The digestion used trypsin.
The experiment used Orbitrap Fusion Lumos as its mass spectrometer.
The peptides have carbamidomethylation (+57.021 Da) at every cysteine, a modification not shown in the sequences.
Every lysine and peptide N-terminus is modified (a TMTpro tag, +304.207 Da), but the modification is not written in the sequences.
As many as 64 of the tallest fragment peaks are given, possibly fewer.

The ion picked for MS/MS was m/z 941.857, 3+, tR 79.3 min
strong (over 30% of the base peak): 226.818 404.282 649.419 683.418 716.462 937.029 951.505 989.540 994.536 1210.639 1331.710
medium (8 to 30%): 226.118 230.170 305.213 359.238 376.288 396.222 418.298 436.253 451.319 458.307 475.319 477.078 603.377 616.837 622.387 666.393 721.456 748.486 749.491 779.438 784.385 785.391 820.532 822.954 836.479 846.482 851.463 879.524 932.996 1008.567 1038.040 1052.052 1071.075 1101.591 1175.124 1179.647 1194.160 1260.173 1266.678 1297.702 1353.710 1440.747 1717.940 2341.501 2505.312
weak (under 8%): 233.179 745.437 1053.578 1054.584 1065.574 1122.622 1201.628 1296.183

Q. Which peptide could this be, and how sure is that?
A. VAFVDDKSSSGYLYPQVALR
Estimated probability: 99%
Other contenders: none

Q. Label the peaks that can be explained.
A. y6 at 683.42; b1 at 404.28; y14 2+ at 937.03; b13 2+ at 989.54; y19 2+ at 1210.64; b6 at 951.51; y15 2+ at 994.54; b12 2+ at 933.00; b5 at 836.48; b14 2+ at 1071.08; y7 at 846.48; b2 at 475.32; a1 at 376.29; y13 at 1440.75; b3 at 622.39; y18 2+ at 1175.12; cleaved tag at 305.21; y10 at 1179.65; b4 at 721.46; y12 at 1353.71; y17 2+ at 1101.59; b9 2+ at 779.44; y6-NH3 at 666.39; b18-NH3 2+ at 1260.17; PQ internal at 226.12; y16 2+ at 1052.05; y3 at 359.24; PQVA internal at 396.22; y4 at 458.31; y11 at 1266.68; b10 2+ at 822.95; b11 2+ at 851.46; y19-H2O 2+ at 1201.63; y9 at 1122.62

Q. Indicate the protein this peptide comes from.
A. Alkylphosphonate ABC transporter (B9G79_14220, A0A1Z3NAY7), residues 138 to 157.

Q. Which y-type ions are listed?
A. y3, y4, y6, y7, y9, y10, y11, y12, y13, y14, y15, y16, y17, y18 and y19.

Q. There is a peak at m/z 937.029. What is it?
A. You are looking at y14 2+ at m/z 937.029, which corresponds to the last 14 residues (KSSSGYLYPQVALR), charge 2+.